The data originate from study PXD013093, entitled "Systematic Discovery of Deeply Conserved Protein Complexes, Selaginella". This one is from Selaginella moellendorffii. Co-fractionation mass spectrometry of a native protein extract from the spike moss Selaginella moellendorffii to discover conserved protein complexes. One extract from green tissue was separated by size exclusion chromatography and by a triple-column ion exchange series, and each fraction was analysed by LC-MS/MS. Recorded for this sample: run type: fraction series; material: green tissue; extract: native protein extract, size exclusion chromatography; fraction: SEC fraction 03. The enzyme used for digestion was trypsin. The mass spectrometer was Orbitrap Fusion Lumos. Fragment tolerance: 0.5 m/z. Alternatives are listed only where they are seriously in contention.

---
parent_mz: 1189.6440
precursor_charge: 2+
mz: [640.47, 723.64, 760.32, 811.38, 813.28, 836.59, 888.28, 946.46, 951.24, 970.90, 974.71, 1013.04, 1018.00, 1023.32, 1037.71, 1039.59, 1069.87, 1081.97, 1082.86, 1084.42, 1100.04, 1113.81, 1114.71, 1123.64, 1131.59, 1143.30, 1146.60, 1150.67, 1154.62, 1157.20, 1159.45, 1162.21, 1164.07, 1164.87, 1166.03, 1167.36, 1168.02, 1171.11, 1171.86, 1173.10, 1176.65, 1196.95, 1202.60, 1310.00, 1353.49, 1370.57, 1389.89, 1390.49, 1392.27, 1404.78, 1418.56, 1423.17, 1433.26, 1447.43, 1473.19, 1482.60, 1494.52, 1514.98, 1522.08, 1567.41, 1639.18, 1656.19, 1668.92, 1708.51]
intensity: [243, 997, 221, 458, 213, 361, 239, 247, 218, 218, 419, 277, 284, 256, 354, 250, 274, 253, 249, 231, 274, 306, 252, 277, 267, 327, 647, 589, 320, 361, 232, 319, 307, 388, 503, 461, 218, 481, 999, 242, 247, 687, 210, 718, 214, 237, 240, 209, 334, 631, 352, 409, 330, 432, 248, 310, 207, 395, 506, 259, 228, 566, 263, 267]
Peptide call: ETTPQNSVVIIDMNLPLQPLR - 0.90
Calculated monoisotopic mass: 2377.2675 Da; Explained intensity: 26%; Backbone bonds with an ion: 8 of 20; Neutral mass: 2377.273 Da; Order not fixed by the main ion series: E1-S7, M13-N14, P16-R21
Matched peaks: 723.64 (y6), 811.38 (y14^2), 836.59 (y7), 1069.87 (b10), 1081.97 (y9), 1164.87 (b11-H2O), 1196.95 (y10), 1310.00 (y11), 1423.17 (y12), 1522.08 (y13), 1639.18 (b15-NH3), 1656.19 (b15)